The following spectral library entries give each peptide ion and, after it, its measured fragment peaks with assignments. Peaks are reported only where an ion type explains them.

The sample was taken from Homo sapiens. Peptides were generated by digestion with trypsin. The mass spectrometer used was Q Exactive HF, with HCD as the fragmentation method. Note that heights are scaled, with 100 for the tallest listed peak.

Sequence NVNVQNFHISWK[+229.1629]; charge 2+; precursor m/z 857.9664
110.072 <35.6> immonium H
120.081 <6.1> immonium F
186.124 <59.1> a2
196.108 <2.5> b2-H2O
197.092 <10.0> b2-NH3
214.119 <65.1> b2
223.155 <8.5> int(HI-CO)
228.134 <4.5> int(VQ)
230.170 <35.1> whole tag
243.109 <9.7> int(QN)
251.150 <7.3> int(HI)
257.140 <3.7> int(FH-CO)
262.119 <2.5> int(NF)
285.135 <7.8> int(FH)
300.167 <2.5> a3
310.151 <5.3> b3-H2O
311.135 <10.2> b3-NH3
328.162 <35.3> b3
342.177 <8.8> int(NVQ)
376.276 <45.3> y1
390.177 <4.5> int(QNF)
398.218 <3.1> int(FHI)
399.178 <8.2> int(NFH)
427.230 <9.4> b4
456.220 <3.7> int(NVQN)
538.262 <2.5> b5-NH3
562.355 <30.7> y2
631.376 <5.0> y3-H2O
649.387 <100.0> y3
744.460 <3.3> y4-H2O
762.471 <41.5> y4
799.372 <2.8> b7-NH3
816.399 <2.6> b7
899.530 <20.6> y5
1046.598 <4.3> y6
1160.644 <3.4> y7
Match confidence: 99%

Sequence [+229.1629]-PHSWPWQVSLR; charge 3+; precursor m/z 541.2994
110.072 <71.4> immonium H
158.093 <10.7> y1-NH3
159.092 <100.0> immonium W
173.129 <8.6> int(SL-CO)
175.119 <34.6> y1
183.113 <5.6> int(SL-H2O)
201.123 <6.3> int(SL)
230.170 <71.9> whole tag
232.644 <14.1> b2^2
256.144 <25.8> int(WP-CO)
271.176 <5.8> y2-NH3
276.161 <7.1> b3^2
284.139 <20.7> int(WP)
315.145 <10.2> int(WQ)
358.209 <7.3> y3-NH3
375.236 <10.4> y3
412.198 <17.8> int(PWQ)
436.287 <20.1> a2
464.283 <31.0> b2
474.304 <19.5> y4
523.321 <17.0> a3
533.305 <19.8> b3-H2O
551.316 <35.4> b3
584.352 <6.5> y5-H2O
585.335 <12.6> y5-NH3
602.362 <36.2> y5
709.401 <12.8> a4
719.384 <5.3> b4-H2O
737.395 <7.9> b4
788.441 <37.0> y6
885.494 <40.6> y7
Match confidence: 99%

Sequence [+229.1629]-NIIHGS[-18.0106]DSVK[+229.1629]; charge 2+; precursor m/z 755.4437
110.072 <30.9> immonium H
167.093 <4.9> int(HG-CO)
195.088 <11.2> int(HG)
230.170 <98.5> whole tag
251.150 <5.1> int(IH)
316.218 <16.8> a1
344.213 <100.0> b1
376.276 <39.7> y1
429.302 <56.4> a2
457.297 <98.0> b2
475.345 <7.4> y2
542.387 <13.6> a3
562.377 <51.9> y3
570.382 <47.6> b3
677.404 <6.8> y4
679.445 <10.6> a4
707.441 <16.6> b4
746.425 <41.9> y5
764.462 <16.0> b5
803.447 <30.4> y6
815.479 <7.5> b6-H2O
833.485 <4.0> b6
940.505 <18.9> y7
948.510 <7.4> b7
1053.590 <8.0> y8
Match confidence: 90%

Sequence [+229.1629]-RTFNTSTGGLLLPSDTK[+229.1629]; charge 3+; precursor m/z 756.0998
157.097 <6.2> int(PS-CO)
185.092 <4.7> int(PS)
230.170 <30.7> whole tag
300.119 <4.5> int(PSD)
376.276 <21.1> y1
388.721 <11.3> y5^2
445.267 <5.4> y6^2
468.760 <3.3> b6^2
477.324 <60.9> y2
510.277 <2.8> b7-H2O^2
519.283 <5.9> b7^2
538.787 <2.8> b8-H2O^2
547.794 <20.1> b8^2
558.351 <3.1> y8^2
567.299 <4.9> b9-H2O^2
576.304 <100.0> b9^2
592.351 <21.8> y3
632.846 <44.6> b10^2
661.371 <4.1> y4-H2O
679.382 <40.9> y4
689.390 <9.2> b11^2
758.424 <6.2> y5-H2O
776.435 <83.8> y5
889.519 <8.8> y6
1123.606 <8.7> a9
1134.577 <6.0> b9-NH3
1151.601 <38.6> b9
1236.690 <33.9> a10
1247.660 <3.4> b10-NH3
1264.685 <16.7> b10
1349.774 <19.2> a11
1377.770 <6.7> b11
Match confidence: 99%